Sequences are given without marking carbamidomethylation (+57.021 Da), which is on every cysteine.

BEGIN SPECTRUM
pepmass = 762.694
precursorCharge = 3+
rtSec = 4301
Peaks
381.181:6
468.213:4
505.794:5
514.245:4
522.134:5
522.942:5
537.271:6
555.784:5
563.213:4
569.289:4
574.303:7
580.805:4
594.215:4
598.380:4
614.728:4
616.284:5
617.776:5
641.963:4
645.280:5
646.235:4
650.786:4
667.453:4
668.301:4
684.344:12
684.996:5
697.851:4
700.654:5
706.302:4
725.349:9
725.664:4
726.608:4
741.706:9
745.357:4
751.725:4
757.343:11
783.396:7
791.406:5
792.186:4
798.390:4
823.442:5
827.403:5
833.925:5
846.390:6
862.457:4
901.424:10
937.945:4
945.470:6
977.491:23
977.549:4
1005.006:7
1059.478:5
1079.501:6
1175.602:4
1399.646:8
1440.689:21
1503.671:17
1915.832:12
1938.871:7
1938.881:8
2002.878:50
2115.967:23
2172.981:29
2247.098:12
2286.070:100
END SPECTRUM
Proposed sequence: LGLSDM(+15.99)NVYDHELVFGVSM(+15.99)K
Assignment confidence: 0.99
Alternatives: nothing close
Calculated mass: 2285.0708 Da
Bonds covered: 10 of 19
Source protein: Bleomycin hydrolase (BLMH, A0AAA9S1Z8)
Taxon: Bos taurus
Order not fixed by the main ion series: D5-M6, N7-V8, Y9-L13, G16-V17, S18-K20
Peak labels: y(3) at 381.181, y(5) at 537.271, b(6)-CH4SO at 569.289, y(17) 3+ at 668.301, y(6) at 684.344, y(7) at 783.396, y(14) 2+ at 827.403, b(8) at 846.390, b(9)-CH4SO at 945.470, y(12) at 1440.689, b(13) at 1503.671, y(16) at 1915.832, y(17)-CH4SO at 1938.881, y(17) at 2002.878, y(18) at 2115.967, y(19) at 2172.981, parent at 2286.070

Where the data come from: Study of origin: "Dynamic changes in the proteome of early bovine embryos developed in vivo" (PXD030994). Sample source (organism): Bos taurus. The proteins underwent trypsin digestion. Measurements were performed with timsTOF Pro as the instrument.